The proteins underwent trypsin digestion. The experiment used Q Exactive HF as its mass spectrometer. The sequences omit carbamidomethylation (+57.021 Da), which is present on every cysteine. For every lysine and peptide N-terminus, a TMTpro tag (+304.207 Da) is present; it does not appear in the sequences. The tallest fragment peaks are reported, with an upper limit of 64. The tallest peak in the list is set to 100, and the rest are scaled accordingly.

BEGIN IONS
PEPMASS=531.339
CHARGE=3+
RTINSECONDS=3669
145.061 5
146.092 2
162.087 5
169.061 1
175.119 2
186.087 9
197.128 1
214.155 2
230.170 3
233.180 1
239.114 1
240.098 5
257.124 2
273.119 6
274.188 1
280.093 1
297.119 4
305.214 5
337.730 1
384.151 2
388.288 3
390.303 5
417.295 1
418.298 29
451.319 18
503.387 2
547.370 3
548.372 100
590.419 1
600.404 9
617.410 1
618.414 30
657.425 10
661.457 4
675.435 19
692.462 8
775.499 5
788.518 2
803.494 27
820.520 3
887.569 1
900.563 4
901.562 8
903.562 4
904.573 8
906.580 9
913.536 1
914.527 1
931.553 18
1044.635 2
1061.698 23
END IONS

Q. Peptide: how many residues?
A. The peptide has 9 residues.

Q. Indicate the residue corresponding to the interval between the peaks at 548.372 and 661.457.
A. Observed 113.085, residue mass 113.084, matched to leucine or isoleucine (L/I).

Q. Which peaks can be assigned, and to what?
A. 451.319 y1 +K | 548.372 y2 +P | 661.457 y3 +L | 418.298 b1 +I | 618.414 b3 +IS | 675.435 b4 +G | 803.494 b5 +Q | 931.553 b6 +Q | 1044.635 b7 +L | 600.404 b3-H2O | 657.425 b4-H2O | 913.536 b6-H2O | 914.527 b6-NH3 | 390.303 a1 | 503.387 a2 | 590.419 a3 | 775.499 a5 | 903.562 a6 | 145.061 internal SG | 186.087 internal GQ | 257.124 internal QQ | 273.119 internal SGQ | 305.214 tag ion

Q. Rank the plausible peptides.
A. IISGQQLPK
Confidence in the match: firm, 99%